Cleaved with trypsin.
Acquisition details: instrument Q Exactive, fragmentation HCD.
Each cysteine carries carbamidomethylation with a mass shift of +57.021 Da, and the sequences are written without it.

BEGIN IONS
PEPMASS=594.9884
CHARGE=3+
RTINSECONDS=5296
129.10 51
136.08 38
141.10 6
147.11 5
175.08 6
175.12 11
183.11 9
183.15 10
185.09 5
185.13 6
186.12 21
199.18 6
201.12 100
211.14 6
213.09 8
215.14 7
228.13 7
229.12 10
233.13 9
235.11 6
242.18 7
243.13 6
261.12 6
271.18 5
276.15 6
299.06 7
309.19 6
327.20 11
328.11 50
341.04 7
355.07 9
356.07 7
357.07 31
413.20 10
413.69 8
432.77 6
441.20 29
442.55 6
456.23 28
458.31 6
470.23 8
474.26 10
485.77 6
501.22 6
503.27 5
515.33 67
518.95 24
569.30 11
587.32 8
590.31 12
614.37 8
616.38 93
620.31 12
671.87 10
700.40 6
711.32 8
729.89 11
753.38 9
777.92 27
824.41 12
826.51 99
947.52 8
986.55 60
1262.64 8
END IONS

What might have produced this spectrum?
{"DLPDDLKCPLTGGLLR": 0.90}

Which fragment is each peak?
y1 175.12
int LP-CO 183.15
int PD-CO 185.09
a2 201.12
int LP 211.14
int PD 213.09
int LT 215.14
int GGL 228.13
b2 229.12
int LK 242.18
y2-NH3 271.18
int PDD 328.11
a4 413.20
b4 441.20
y4 458.31
y5 515.33
y14^3 518.95
y11^2 614.37
y6 616.38
y12^2 671.87
y14^2 777.92
y8 826.51
y9 986.55